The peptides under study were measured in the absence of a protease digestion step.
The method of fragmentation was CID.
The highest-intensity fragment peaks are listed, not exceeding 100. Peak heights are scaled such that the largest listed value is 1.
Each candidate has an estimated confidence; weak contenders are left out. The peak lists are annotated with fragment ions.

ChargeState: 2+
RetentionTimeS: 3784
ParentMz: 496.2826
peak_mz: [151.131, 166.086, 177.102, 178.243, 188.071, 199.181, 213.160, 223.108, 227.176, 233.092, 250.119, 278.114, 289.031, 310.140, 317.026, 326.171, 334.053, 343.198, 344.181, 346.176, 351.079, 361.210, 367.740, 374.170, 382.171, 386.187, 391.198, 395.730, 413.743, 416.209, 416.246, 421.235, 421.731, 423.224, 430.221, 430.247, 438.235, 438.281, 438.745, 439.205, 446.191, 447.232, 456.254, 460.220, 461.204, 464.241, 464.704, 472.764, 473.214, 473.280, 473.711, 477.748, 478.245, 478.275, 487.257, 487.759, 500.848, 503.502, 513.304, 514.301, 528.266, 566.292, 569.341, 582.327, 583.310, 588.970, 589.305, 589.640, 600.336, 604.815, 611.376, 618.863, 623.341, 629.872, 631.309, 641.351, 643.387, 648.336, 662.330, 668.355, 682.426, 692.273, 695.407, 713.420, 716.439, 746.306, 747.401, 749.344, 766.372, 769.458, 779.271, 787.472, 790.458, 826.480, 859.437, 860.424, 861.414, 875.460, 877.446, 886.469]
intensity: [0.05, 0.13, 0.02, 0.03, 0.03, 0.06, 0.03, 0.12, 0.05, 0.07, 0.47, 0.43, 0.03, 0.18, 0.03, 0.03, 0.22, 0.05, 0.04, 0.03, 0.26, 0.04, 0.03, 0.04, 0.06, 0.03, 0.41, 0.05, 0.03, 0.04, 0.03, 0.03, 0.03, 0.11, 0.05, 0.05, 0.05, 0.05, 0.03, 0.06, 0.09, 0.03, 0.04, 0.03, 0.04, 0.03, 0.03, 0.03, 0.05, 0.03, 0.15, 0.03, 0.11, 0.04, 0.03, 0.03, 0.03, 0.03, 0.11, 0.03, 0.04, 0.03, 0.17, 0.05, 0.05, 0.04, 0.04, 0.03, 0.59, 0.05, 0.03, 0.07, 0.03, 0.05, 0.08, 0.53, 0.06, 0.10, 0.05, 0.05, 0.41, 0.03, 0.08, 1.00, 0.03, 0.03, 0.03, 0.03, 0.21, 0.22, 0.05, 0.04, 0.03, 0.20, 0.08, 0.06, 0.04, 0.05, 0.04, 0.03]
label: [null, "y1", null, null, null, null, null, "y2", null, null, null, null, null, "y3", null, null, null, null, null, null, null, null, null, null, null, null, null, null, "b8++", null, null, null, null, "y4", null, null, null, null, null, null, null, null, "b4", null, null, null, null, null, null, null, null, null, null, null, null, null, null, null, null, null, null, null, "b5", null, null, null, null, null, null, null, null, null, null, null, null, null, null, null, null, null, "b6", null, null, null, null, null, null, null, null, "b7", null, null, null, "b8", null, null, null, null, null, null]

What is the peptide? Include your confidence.
GRIEILSGF
Estimated confidence: 0.99
Lower-ranked matches: n/a

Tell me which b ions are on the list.
b4, b5, b6, b7 and b8.